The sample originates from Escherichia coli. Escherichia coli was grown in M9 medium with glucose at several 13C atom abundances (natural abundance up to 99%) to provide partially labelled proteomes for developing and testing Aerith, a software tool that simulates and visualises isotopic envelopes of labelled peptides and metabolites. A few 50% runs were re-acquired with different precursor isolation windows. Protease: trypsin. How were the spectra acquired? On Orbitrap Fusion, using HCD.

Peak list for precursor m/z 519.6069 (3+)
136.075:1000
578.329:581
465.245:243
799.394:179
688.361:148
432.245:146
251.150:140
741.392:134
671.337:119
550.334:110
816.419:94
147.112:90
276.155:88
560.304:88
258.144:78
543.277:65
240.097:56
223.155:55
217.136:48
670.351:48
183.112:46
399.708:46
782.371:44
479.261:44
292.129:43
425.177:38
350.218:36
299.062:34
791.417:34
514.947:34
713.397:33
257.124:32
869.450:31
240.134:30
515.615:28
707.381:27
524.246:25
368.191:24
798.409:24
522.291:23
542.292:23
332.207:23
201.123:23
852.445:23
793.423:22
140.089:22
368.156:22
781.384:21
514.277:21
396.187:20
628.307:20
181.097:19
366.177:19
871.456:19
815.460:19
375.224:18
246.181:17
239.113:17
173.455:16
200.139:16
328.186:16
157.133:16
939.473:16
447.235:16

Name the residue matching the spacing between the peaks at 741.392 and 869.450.
The peaks are 128.058 apart, matching glutamine (Q) with residue mass 128.059.

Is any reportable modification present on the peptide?
No reportable modification.

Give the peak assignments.
y1 +K at 147.112, y2 +E at 276.155, y3 +V at 375.224, y4 +G at 432.245, y5 +Q at 560.304, y6 +Q at 688.361, y7 +Q at 816.419, b2 +HL at 251.150, b3 +V at 350.218, b4 +D at 465.245, b5 +L at 578.329, b6 +Y at 741.392, b7 +Q at 869.450, y2-H2O at 258.144, y5-H2O at 542.292, y5-NH3 at 543.277, y6-H2O at 670.351, y6-NH3 at 671.337, y7-H2O at 798.409, y7-NH3 at 799.394, y7-H2O 2+ at 399.708, b3-H2O at 332.207, b4-H2O at 447.235, a2 at 223.155, a5 at 550.334, a6 at 713.397, int(QQ) at 257.124, int(YQ) at 292.129, int(LVD) at 328.186, immonium Y at 136.075

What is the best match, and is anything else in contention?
{"HLVDLYQQQGVEK": 0.99}

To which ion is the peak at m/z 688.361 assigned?
m/z 688.361 is due to y6, that is, the last 6 residues (QQGVEK), charge 1+.

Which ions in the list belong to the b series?
b2, b3, b4, b5, b6 and b7.

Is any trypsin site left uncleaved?
No, none.

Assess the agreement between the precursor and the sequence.
Calculated m/z 519.6071 implies an error of -0.4 ppm.